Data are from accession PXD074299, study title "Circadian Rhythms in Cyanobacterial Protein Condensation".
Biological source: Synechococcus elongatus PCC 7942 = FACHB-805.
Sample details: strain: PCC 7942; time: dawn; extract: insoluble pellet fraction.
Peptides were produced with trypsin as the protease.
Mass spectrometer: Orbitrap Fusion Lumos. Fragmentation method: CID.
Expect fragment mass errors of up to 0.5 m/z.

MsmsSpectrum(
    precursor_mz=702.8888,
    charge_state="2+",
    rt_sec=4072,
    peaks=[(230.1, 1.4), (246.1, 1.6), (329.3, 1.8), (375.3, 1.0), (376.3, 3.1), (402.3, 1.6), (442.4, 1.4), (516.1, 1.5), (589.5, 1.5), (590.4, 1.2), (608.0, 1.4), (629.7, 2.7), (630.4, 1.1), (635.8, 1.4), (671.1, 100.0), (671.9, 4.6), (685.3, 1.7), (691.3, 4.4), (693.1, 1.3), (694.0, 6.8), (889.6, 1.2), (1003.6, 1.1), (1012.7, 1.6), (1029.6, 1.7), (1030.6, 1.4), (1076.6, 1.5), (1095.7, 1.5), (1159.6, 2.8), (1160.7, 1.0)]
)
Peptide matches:
1) [+229.1629]-VIM[+15.9949]LAQEEAR [probable, 90%]
PTMs: a TMT 6/10/11-plex tag on the N-terminus and oxidation on M3 | Precursor error: -1.1 ppm | Backbone bonds with an ion: 1 of 9 | Residues whose order the peaks leave open: V1-E8, A9-R10
Peak assignments: 694.0 -> precursor-H2O^2, 1012.7 -> b7-H2O, 1159.6 -> b8, 1160.7 -> b8 M+1